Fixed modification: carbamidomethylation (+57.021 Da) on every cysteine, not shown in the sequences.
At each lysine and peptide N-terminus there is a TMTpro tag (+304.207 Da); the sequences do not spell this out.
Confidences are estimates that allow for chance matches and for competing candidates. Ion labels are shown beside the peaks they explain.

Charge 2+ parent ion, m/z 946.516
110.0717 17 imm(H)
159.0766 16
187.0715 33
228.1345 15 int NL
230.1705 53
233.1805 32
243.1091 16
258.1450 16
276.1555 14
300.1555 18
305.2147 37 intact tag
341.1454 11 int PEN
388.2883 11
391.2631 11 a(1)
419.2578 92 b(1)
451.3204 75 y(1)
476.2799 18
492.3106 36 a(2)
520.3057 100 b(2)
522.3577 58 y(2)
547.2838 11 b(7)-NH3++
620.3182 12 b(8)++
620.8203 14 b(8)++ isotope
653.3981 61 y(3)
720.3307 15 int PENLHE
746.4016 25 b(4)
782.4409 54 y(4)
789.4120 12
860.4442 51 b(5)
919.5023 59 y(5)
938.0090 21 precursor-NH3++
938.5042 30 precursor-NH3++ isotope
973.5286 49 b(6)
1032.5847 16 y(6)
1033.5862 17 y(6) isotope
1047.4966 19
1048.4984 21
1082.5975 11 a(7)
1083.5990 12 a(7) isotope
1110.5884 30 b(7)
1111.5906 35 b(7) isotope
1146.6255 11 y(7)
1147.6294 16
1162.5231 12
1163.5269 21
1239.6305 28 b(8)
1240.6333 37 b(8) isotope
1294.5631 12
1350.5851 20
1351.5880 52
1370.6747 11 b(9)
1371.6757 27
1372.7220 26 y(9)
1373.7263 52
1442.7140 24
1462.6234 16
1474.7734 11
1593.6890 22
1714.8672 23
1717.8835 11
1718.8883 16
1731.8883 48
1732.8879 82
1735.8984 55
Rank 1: NTPENLHEMAK
Match confidence: 0.99
Formula: C69[13C]14H136N18[15N]4O25S; Intensity explained: 58%; Cleavages seen: 9 of 10; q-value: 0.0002; Observed mass: 1891.017 Da

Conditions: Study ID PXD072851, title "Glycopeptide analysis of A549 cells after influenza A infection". Conditions of this sample: organism: Homo sapiens; influenza A virus; strain: A549; material: cells; fraction: F14. The proteins underwent trypsin digestion. MS2 fragmentation method: HCD.